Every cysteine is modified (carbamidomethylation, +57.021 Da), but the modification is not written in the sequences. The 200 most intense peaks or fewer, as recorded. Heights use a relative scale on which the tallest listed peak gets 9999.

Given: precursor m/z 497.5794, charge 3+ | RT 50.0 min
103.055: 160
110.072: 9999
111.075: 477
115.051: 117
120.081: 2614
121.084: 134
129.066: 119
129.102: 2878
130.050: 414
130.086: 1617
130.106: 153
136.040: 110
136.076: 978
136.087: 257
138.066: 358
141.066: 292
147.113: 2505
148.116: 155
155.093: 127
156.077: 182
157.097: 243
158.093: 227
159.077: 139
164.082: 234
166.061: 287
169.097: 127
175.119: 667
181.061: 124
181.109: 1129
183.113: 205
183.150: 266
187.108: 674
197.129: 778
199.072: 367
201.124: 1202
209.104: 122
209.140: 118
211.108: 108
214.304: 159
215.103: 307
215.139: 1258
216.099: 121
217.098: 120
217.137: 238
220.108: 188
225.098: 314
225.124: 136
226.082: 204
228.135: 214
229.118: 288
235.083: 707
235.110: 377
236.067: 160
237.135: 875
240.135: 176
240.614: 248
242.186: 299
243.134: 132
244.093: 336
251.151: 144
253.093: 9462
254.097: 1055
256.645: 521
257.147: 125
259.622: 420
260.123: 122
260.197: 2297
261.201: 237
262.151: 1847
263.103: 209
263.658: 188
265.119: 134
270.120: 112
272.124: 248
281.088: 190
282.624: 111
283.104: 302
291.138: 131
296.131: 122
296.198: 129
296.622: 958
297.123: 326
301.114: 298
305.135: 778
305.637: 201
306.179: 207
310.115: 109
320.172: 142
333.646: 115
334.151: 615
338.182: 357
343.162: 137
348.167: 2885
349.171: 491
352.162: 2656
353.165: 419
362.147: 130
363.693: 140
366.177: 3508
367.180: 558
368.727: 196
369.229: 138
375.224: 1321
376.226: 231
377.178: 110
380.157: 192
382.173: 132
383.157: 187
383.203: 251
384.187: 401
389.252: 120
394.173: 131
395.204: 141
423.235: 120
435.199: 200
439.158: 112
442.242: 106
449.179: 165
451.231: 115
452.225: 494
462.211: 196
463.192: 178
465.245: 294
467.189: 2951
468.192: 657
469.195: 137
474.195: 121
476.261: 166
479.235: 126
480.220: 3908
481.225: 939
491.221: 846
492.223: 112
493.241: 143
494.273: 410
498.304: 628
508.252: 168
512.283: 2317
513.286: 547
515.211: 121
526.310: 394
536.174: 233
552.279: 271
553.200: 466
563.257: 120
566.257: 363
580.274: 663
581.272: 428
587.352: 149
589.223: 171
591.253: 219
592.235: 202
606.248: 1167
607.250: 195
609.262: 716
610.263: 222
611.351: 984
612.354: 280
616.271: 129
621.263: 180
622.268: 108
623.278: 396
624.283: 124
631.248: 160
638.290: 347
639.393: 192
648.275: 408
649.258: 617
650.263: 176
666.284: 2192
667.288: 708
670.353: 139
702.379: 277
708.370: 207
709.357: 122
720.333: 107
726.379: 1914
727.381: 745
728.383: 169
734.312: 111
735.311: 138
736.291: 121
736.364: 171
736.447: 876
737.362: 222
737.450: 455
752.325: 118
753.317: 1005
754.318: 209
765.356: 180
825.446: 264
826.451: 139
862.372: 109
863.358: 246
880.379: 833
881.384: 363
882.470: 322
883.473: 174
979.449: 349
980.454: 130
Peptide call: HDINEGVDVHDLK, probability 99%
PTMs: none
Monoisotopic mass: 1489.7161 Da
Precursor mass error: +0.2 ppm
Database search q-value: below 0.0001
Neutral mass: 1489.716 Da
Assignments: immonium H 110.072 | immonium H 13C 111.075 | y1-H2O 129.102 | y1-NH3 130.086 | y1-H2O 13C 130.106 | y1 147.113 | y1 13C 148.116 | int(GV) 157.097 | int(VD-CO) 187.108 | int(DI-CO) 201.124 | int(VH-CO) 209.140 | int(VD) 215.103 | int(NE-CO) 216.099 | a2 225.098 | int(NE-H2O) 226.082 | int(IN) 228.135 | int(DI) 229.118 | b2-H2O 235.083 | int(VH) 237.135 | b4(2+) 240.614 | y2-H2O 242.186 | int(NE) 244.093 | b2 253.093 | b2 13C 254.097 | y4(2+) 256.645 | y4(2+) 13C 257.147 | y2 260.197 | y2 13C 261.201 | int(GVD) 272.124 | int(NEG-H2O) 283.104 | b5-H2O(2+) 296.131 | b5-NH3(2+) 296.622 | b5-NH3(2+) 13C 297.123 | int(NEG) 301.114 | b5(2+) 305.135 | b5(2+) 13C 305.637 | y5(2+) 306.179 | b6(2+) 333.646 | a3 338.182 | int(DIN) 343.162 | b3-H2O 348.167 | b3-H2O 13C 349.171 | int(DVH) 352.162 | int(DVH) 13C 353.165 | y6(2+) 363.693 | b3 366.177 | b3 13C 367.180 | y3 375.224 | y3 13C 376.226 | int(VDVH) 451.231 | a4 452.225 | b4-H2O 462.211 | b4-NH3 463.192 | int(VHDL) 465.245 | int(DVHD) 467.189 | int(DVHD) 13C 468.192 | int(DVHD) 13C2 469.195 | b4 480.220 | b4 13C 481.225 | y4-H2O 494.273 | y4 512.283 | y4 13C 513.286 | a5 581.272 | b5-H2O 591.253 | b5-NH3 592.235 | b5 609.262 | b5 13C 610.263 | y5 611.351 | y5 13C 612.354 | b11(2+) 616.271 | a6 638.290 | b6-H2O 648.275 | b6-NH3 649.258 | b6-NH3 13C 650.263 | b6 666.284 | b6 13C 667.288 | y6-H2O 708.370 | y6-NH3 709.357 | y6 726.379 | y6 13C 727.381 | y6 13C2 728.383 | a7 737.362 | b7 765.356 | y7 825.446 | y7 13C 826.451 | b8-H2O 862.372 | b8-NH3 863.358 | b8 880.379 | b8 13C 881.384 | y8 882.470 | y8 13C 883.473 | b9 979.449 | b9 13C 980.454
Further peaks fit a co-eluting peptide: ELFDNDSR, 2+, precursor 498.23. Ions: y1 175.119 | b2 243.134 | y2 262.151 | y3 377.178 | y4 491.221 | y5 606.248 | y6 753.317

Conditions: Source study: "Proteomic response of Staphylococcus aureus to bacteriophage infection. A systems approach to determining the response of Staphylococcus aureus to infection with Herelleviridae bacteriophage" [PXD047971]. Sample origin: Staphylococcus aureus. Sample details: strain: SA191REV (sequence type 239); material: cells; medium: LB. The protein sample was treated with trypsin for digestion. The peptides were measured on Q Exactive HF.